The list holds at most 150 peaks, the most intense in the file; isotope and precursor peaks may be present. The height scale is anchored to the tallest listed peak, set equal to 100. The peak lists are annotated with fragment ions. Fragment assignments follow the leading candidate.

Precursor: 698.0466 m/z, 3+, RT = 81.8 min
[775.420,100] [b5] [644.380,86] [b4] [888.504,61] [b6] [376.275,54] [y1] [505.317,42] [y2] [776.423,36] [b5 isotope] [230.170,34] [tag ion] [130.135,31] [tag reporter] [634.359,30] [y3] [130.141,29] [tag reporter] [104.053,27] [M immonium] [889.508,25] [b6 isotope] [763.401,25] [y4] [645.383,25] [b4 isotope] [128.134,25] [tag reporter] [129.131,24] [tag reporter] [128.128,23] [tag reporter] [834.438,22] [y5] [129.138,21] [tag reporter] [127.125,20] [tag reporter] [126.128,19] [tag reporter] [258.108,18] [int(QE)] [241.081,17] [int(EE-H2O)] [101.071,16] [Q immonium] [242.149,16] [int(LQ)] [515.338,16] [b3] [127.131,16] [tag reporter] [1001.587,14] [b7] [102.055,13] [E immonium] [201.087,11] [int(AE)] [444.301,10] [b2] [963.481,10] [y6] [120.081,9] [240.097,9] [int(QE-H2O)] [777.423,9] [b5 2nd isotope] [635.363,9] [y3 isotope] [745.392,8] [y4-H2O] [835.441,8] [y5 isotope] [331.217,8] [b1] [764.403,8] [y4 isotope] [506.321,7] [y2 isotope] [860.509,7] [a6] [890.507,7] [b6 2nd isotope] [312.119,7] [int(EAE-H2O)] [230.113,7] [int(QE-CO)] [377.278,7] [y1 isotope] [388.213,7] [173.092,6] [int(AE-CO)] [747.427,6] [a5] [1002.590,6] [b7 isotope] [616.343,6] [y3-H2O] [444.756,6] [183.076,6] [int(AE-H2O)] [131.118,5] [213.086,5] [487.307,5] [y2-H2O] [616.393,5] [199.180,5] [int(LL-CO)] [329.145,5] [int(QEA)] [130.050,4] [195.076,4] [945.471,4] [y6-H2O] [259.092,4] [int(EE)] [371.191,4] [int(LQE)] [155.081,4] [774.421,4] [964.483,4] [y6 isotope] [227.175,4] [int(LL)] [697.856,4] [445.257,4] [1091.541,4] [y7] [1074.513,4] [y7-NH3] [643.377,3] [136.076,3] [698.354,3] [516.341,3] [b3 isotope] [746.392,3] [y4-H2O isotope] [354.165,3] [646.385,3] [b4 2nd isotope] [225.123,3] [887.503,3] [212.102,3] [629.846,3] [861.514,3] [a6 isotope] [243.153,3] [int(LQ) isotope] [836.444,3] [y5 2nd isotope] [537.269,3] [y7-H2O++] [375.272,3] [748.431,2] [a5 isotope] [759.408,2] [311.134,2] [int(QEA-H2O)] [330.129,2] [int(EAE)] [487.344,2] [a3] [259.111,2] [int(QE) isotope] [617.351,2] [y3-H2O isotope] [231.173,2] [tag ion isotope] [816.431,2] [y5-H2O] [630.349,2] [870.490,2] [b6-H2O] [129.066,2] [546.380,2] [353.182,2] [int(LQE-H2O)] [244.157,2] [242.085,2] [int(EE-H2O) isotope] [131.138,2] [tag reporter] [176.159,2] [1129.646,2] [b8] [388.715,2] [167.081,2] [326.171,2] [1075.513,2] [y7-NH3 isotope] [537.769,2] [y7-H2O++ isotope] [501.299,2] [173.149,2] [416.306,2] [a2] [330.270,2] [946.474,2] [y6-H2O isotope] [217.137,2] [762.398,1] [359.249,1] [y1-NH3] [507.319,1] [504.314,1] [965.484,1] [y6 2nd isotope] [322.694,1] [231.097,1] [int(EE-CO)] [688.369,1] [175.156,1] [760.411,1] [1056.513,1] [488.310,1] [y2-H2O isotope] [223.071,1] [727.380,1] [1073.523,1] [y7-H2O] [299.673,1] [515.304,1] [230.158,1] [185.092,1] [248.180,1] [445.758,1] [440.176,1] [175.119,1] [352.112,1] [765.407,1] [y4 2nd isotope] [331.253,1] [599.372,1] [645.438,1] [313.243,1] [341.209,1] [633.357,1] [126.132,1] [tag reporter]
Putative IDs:
1. (+229.16)-TLAEMLLQEAEEEK(+229.16) (99%)
Mods: a TMT 6/10/11-plex tag on the N-terminus and a TMT 6/10/11-plex tag on K14
Chemical formula: C85[13C]8H156N18[15N]2O31S
Precursor error: +0.2 ppm
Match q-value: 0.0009
Source protein: Olfactomedin-like protein 1 (OLFML1, Q6UWY5)
Protein positions: 118-131
Taxon: Homo sapiens
Neutral mass: 2091.118 Da

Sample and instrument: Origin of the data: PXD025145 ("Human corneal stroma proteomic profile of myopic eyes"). In terms of species, the sample is from Homo sapiens. Lenticule stroma pooled, SDT lysis, FASP trypsin digestion, TMT labelling (6 channels), high-pH reversed-phase fractionation; nano-LC C18, Q Exactive positive mode, data-dependent top-10 HCD. Sample conditions: run type: fraction series; material: corneal stroma tissue (surgical lenticule); clinical group: myopia; tmt channels: low myopia (3 pools) and high myopia (3 pools); fraction: fraction 5. Proteins were cut into peptides with trypsin. Precursors were fragmented using HCD; instrument: Q Exactive.